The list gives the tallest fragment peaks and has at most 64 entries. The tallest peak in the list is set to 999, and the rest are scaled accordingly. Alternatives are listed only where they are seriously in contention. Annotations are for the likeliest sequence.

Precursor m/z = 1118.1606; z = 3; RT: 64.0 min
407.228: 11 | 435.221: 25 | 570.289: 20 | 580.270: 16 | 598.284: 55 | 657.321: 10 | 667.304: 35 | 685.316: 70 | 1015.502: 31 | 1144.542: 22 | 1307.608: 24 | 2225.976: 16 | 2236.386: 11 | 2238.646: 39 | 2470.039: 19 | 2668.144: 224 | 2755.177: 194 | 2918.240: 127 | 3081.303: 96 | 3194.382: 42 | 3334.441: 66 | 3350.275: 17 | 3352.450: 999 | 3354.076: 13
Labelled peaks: [(407.228, "a4"), (435.221, "b4"), (570.289, "a5"), (580.270, "b5-H2O"), (598.284, "b5"), (657.321, "a6"), (667.304, "b6-H2O"), (685.316, "b6"), (1015.502, "y9"), (1144.542, "y10"), (1307.608, "y11"), (2470.039, "y22"), (2668.144, "y24"), (2755.177, "y25"), (2918.240, "y26"), (3081.303, "y27"), (3194.382, "y28"), (3352.450, "parent")]
Best match: ASLYYSPTGDADTSVDC[Carbamidomethyl]EIYEPEAAENEKK
Assignment confidence: fairly confident, 90%
Next best: none found
Modified residues: carbamidomethylation on C17; Error: -0.4 ppm; Share of listed intensity explained: 93%; Source protein: Antihemorrhagic factor cHLP-B-like (fetub, A0A8C9YDK9); Position in protein: 238-267; Precursor neutral mass: 3351.460 Da; Residues whose order the peaks leave open: A1-S2, P7-T8, G9-I19, P22-K30

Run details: The study characterises the proteome of rainbow trout coelomic fluid and looks for proteins that explain why salmonid eggs stay viable after ovulation. Coelomic fluid from three salmonid species was compared with ovarian fluid from non-salmonid fishes. Rainbow trout coelomic fluid was also fractionated by gel filtration and anion exchange, and the fractions that preserved egg viability were analysed. The enzyme used for digestion was trypsin. Mass spectrometer used: timsTOF Pro.